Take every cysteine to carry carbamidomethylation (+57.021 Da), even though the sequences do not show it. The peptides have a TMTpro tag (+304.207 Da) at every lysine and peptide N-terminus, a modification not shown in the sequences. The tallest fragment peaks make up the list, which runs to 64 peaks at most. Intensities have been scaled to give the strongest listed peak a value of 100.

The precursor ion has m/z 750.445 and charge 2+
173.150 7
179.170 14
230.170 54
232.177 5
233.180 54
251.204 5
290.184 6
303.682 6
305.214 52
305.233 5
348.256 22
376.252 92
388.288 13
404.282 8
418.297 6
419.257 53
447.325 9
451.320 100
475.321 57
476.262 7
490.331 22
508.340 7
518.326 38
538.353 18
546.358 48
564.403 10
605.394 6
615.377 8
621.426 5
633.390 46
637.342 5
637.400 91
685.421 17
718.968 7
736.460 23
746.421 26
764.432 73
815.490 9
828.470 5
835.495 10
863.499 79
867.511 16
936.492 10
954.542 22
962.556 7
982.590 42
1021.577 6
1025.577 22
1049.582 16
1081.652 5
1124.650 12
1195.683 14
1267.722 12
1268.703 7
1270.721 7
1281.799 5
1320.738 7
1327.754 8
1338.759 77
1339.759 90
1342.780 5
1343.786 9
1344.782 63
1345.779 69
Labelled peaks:
- 305.214: cleaved tag
- 348.256: a1
- 376.252: b1
- 447.325: a2
- 451.320: y1
- 475.321: b2
- 546.358: b3
- 605.394: a4
- 615.377: b4-H2O
- 633.390: b4
- 637.400: y2
- 746.421: b5-H2O
- 764.432: b5
- 863.499: b6
- 867.511: y4
- 954.542: y5
- 1021.577: a7
- 1025.577: y6
- 1049.582: b7
- 1124.650: y7
Candidates, best first:
  AVASMVWK (90%)
Mods: only the fixed ones | Elemental formula: C57[13C]14H116N12[15N]4O16S | Calculated monoisotopic mass: 1498.8827 Da | Matched intensity: 48% | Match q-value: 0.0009 | Protein: Mitochondrial intermediate peptidase (MIPEP, Q99797) | Position in protein: 640-647 | Taxon: Homo sapiens | Order taken from the database: none

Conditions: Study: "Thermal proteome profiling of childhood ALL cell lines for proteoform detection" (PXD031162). The sample is from Homo sapiens. Conditions of this sample: material: cells; health: childhood B cell precursor acute lymphoblastic leukemia; extract: soluble protein after heat treatment; fraction: 56. Protein digestion was performed with trypsin. Precursors were fragmented using HCD; instrument: Q Exactive HF.